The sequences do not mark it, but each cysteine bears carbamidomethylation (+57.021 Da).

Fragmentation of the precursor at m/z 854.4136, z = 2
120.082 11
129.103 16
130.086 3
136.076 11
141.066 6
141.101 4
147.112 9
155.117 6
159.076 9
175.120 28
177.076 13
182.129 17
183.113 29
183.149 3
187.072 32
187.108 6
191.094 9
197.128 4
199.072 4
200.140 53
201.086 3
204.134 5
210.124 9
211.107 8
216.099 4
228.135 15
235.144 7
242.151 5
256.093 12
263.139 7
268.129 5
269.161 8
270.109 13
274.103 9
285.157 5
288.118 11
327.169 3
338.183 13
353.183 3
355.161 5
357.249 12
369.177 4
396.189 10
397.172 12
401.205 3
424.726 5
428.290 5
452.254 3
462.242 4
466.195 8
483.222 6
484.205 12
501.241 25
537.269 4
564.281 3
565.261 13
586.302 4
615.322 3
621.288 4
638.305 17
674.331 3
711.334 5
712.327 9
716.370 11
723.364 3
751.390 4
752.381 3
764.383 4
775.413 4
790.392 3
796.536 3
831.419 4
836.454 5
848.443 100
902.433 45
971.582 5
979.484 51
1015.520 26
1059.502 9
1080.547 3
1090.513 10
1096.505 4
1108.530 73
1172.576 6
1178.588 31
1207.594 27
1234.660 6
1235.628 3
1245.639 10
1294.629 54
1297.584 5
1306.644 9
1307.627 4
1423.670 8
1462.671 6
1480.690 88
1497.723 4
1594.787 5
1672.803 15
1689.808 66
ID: QVGESVEMPLHYYR (99%)
Calculated monoisotopic mass: 1706.8086 Da
Mass error: +2.3 ppm
Cleavages seen: 12 of 13
Source protein: UDP-glucose 4-epimerase (galE3, A0ABY3Z6Q0)
Taxon: Streptomyces rimosus
Precursor neutral mass: 1706.813 Da
Stretches of unproven order: S5-V6
What each peak is: 136.076 (immonium Y); 159.076 (internal GE-CO); 175.120 (y1); 187.072 (internal GE); 187.108 (internal SV); 200.140 (a2); 210.124 (b2-H2O); 211.107 (b2-NH3); 228.135 (b2); 256.093 (internal GES-H2O); 268.129 (b3-NH3); 274.103 (internal GES); 285.157 (b3); 338.183 (y2); 396.189 (b4-H2O); 397.172 (b4-NH3); 483.222 (b5-H2O); 484.205 (b5-NH3); 501.241 (y3); 638.305 (y4); 674.331 (internal PLHYY); 711.334 (b7-H2O); 751.390 (y5); 790.392 (y13 2+); 831.419 (y6-NH3); 848.443 (y6); 979.484 (y7); 1090.513 (y8-H2O); 1108.530 (y8); 1294.629 (y10); 1423.670 (y11); 1462.671 (y12-H2O); 1480.690 (y12)

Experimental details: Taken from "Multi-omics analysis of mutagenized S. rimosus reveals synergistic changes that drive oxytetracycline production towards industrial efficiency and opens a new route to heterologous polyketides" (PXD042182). Taxon: Streptomyces rimosus subsp. rimosus. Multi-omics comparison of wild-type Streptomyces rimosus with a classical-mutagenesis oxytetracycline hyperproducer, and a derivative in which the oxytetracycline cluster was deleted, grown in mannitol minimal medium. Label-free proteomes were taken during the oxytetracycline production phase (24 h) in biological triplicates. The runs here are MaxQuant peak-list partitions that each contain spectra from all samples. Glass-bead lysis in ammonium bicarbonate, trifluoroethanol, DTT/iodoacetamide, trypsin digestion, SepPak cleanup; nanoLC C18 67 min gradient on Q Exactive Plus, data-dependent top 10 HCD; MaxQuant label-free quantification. Sample conditions: material: cells. Digestion enzyme: trypsin. Peaks come from MaxQuant's processed lists, in which most multiply charged fragments are given as 1+.